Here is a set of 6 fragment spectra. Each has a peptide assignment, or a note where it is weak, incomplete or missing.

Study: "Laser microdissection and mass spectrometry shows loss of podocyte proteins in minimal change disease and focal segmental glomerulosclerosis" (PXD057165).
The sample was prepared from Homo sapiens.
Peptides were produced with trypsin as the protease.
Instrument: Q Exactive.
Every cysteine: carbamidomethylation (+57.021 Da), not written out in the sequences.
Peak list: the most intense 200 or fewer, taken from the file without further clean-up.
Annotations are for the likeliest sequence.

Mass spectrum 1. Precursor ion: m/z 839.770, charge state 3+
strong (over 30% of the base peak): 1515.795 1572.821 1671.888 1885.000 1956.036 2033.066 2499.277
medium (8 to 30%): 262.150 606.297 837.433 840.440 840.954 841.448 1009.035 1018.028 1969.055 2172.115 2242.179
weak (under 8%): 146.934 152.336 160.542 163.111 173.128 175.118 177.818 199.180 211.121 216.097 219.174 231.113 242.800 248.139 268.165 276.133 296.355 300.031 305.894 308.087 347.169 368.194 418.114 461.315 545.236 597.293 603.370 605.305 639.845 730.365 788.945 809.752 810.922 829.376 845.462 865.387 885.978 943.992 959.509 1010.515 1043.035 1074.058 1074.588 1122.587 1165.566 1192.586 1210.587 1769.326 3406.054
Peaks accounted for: 175.118 is y1 +R, 1515.795 is y12, 1572.821 is y13 +G, 1671.888 is y14 +V, 885.978 is y15++ +V, 1885.000 is y16 +N, 1956.036 is y17 +A, 2242.179 is y20 +ASQ, 276.133 is b2 +QF, 347.169 is b3 +A, 545.236 is b5-NH3, 829.376 is b8-NH3, 248.139 is a2, 216.097 is int(SQ)
Suggested sequence: QFASQANVVGPWIQTK(me)ME(me)EIGR
Assignment confidence: outside chance
Other candidates: QFASQANVVGPWIQTK(me)MEE(me)IGR (outside chance)
Neutral mass: 2516.288 Da

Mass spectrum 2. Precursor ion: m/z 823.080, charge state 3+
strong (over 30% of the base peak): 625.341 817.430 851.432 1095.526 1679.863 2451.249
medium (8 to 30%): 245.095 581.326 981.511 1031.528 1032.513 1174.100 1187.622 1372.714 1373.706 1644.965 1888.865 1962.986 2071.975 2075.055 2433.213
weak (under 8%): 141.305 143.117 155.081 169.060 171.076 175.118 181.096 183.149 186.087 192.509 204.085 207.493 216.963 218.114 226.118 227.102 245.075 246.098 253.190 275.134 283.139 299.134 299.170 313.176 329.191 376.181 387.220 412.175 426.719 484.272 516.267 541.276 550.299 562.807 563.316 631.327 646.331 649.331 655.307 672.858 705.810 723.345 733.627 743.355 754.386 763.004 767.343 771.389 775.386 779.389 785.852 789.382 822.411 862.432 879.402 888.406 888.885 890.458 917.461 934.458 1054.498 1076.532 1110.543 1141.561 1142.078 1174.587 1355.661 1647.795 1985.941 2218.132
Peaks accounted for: 175.118 is y1 +R, 329.191 is y3 +PG, 625.341 is y6 +PQA, 313.176 is y6++, 754.386 is y7 +E, 851.432 is y8 +P, 1095.526 is y10 +PM(ox), 2071.975 is y19, 1141.561 is y21++ +PL, 186.087 is b2 +GQ, 283.139 is b3 +P, 1372.714 is b13, 1031.528 is y10-CH4SO, 2218.132 is y21-CH4SO, 169.060 is b2-NH3, 1355.661 is b13-NH3, 226.118 is int(APG), 1373.706 is b13 M+1
Suggested sequence: GQPLSPEK(me)YVTSAPM(ox)PEPQAPGR
Assignment confidence: outside chance
Other candidates: GQPLSPE(me)KYVTSAPM(ox)PEPQAPGR (outside chance)
Neutral mass: 2466.218 Da

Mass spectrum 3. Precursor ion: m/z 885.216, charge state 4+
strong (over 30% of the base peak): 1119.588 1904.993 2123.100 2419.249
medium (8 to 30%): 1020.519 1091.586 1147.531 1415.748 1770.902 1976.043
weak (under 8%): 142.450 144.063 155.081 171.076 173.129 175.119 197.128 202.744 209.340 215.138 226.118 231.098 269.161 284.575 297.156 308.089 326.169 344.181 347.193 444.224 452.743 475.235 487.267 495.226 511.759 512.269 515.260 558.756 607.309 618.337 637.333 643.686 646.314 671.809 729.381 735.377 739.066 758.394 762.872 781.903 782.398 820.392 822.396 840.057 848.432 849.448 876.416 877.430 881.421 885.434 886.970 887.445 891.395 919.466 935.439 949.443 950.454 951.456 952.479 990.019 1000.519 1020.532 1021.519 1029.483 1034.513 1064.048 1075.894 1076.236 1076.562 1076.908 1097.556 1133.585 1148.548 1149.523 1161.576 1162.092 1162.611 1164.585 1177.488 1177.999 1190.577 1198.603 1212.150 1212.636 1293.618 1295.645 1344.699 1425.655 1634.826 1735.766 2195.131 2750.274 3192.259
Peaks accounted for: 175.119 is y1 +R, 891.395 is y8, 558.756 is y11++ +PAG, 1904.993 is y18, 1976.043 is y19 +A, 2123.100 is y20 +F, 2419.249 is y24, 1075.894 is y33+++, 637.333 is b6, 1020.519 is b11, 1119.588 is b12 +V, 1344.699 is b15 +PGA, 781.903 is b17++ +AF, 1091.586 is a12, 155.081 is int(PG), 197.128 is int(VP), 226.118 is int(PQ), 297.156 is int(QPA), 444.224 is int(PGAAF), 515.260 is int(PGAAFA), 782.398 is b17++ M+1, 1021.519 is b11 M+1, 1076.236 is y33+++ M+1, 1076.562 is y33+++ M+2
Suggested sequence: SPQPARPGSAAVPGAAFAPIPR(me2)SPLPAGPSSCTSPR
Assignment confidence: outside chance
Neutral mass: 3536.835 Da

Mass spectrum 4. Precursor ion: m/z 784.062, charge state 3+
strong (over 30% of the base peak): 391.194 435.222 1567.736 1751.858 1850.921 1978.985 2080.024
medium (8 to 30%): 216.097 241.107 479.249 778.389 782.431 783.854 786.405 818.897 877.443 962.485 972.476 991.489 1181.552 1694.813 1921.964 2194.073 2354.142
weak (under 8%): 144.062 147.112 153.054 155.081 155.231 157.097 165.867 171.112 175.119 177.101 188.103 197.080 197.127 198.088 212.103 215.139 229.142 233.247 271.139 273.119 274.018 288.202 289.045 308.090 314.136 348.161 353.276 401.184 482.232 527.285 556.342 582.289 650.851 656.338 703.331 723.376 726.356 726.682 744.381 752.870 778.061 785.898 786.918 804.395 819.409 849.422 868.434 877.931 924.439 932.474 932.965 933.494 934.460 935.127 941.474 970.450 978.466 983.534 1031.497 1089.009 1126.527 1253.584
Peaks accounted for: 556.342 is y5, 782.431 is y7 +PE, 527.285 is y9++ +RD, 804.395 is y13++, 1694.813 is y14 +S, 1751.858 is y15 +G, 1850.921 is y16 +V, 1921.964 is y17 +A, 1978.985 is y18 +G, 2080.024 is y19 +T, 2194.073 is y20 +N, 157.097 is b2 +GV, 271.139 is b3 +N, 656.338 is b8, 1031.497 is y19-H2O++, 1089.009 is y20-NH3++, 482.232 is b6-H2O, 582.289 is b7-NH3, 778.061 is precursor-H2O+++, 778.389 is precursor-NH3+++, 171.112 is int(AV), 188.103 is int(NT-CO), 198.088 is int(NT-H2O), 216.097 is int(NT), 273.119 is int(NTG)
Suggested sequence: GVNTGAVGSYIYDRDPEGK(me2)VQP
Assignment confidence: favoured
Neutral mass: 2349.164 Da

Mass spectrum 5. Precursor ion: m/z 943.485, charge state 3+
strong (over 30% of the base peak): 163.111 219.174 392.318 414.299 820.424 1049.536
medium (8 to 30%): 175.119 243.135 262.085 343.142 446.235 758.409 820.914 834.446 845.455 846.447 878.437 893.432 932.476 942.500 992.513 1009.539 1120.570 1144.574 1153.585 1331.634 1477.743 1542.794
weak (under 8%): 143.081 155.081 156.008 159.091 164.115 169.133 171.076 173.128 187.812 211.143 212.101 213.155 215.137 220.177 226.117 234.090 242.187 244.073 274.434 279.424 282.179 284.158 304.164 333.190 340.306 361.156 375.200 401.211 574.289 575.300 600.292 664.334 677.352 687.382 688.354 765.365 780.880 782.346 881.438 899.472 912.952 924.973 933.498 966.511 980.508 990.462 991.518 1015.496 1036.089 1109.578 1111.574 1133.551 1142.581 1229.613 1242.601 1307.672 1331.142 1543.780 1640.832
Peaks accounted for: none made
Suggested sequence: no reliable match
Neutral mass: 2827.433 Da

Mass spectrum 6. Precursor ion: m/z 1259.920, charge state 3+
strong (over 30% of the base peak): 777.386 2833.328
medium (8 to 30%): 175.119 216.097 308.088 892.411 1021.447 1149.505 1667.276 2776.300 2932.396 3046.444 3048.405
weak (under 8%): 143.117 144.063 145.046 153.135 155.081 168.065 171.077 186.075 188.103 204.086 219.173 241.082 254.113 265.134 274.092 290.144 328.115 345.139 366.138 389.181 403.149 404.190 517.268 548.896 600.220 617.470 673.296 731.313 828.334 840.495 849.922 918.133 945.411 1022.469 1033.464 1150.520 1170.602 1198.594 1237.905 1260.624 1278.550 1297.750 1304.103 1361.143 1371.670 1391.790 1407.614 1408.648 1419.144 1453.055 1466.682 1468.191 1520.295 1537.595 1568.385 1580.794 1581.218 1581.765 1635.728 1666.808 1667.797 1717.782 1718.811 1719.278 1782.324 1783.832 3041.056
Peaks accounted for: 175.119 is y1 +R, 290.144 is y2 +D, 404.190 is y3 +N, 517.268 is y4 +L, 777.386 is y6 +PY, 892.411 is y7 +D, 1021.447 is y8 +E, 1149.505 is y9 +Q, 1278.550 is y10 +E, 1407.614 is y11 +E, 1635.728 is y13 +VE, 2776.300 is y23, 2833.328 is y24 +G, 2932.396 is y25 +V, 1466.682 is y25++, 1666.808 is y29++, 216.097 is b2 +SQ, 345.139 is b3 +E, 731.313 is b7, 945.411 is b9 +DV, 1408.648 is y24-NH3++, 328.115 is b3-NH3, 600.220 is b6-H2O, 828.334 is b8-H2O, 188.103 is a2
Suggested sequence: SQETGDLDVGGLQETDK(me)IIEVEEEQEDPYLNDR
Assignment confidence: uncertain
Other candidates: SQETGDLDVGGLQE(me)TDKIIEVEEEQEDPYLNDR (outside chance); SQETGDLDVGGLQETDKIIE(me)VEEEQEDPYLNDR (outside chance); SQETGDLDVGGLQETD(me)KIIEVEEEQEDPYLNDR (outside chance)
Species: Homo sapiens; Neutral mass: 3776.738 Da